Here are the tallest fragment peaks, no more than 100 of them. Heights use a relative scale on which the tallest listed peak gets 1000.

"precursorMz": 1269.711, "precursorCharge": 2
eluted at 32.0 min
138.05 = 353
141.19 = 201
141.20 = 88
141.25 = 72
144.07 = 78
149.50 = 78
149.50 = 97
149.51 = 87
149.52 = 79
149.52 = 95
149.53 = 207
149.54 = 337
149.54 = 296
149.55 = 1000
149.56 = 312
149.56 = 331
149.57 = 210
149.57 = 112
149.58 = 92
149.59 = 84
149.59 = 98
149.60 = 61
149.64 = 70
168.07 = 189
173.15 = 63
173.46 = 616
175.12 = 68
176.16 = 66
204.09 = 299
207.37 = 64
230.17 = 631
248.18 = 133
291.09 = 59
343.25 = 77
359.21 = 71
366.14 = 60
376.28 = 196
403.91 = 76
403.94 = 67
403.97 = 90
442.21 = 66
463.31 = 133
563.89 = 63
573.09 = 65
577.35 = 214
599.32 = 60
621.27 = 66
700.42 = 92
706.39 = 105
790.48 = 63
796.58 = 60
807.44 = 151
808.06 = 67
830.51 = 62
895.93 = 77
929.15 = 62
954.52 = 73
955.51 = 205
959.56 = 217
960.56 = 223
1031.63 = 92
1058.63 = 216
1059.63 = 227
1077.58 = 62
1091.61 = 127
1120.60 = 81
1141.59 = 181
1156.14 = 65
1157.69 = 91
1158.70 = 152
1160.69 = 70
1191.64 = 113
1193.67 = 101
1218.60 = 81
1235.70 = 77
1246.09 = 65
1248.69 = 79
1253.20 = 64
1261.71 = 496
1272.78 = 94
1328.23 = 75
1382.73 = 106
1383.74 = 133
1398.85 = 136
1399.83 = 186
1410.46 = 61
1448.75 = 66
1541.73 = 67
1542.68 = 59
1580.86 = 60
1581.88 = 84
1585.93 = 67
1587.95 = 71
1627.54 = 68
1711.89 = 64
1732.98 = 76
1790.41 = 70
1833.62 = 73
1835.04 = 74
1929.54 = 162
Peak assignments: 230.17 [cleaved tag], 1059.63 [b5 isotope], 960.56 [b4 isotope], 959.56 [b4], 1058.63 [b5], 577.35 [y3], 376.28 [y1], 807.44 [y5], 1398.85 [b8], 463.31 [y2], 706.39 [y4], 1157.69 [b6], 954.52 [y6], 359.21 [b1], 830.51 [b3]
Top candidate: [TMT6plex]-ENK[TMT6plex]EVVLQWFTENSK[TMT6plex]
Estimated confidence: 90%
Monoisotopic mass: 2537.4098 Da
Explained intensity: 20%
Bond coverage: 12 of 14
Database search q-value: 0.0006
Protein: Aminopeptidase N (ANPEP, P15144)
Protein positions: 953-967
Taxon: Homo sapiens
Order not fixed by the main ion series: N2-K3, L7-Q8

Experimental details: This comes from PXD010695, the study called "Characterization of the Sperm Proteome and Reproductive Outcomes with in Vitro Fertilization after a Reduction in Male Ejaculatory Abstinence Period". Sample from Homo sapiens. Conditions of this sample: material: sperm from semen; clinical group: normal. Enzyme used for proteolysis: trypsin. MS instrument: Orbitrap Fusion | fragmentation: HCD.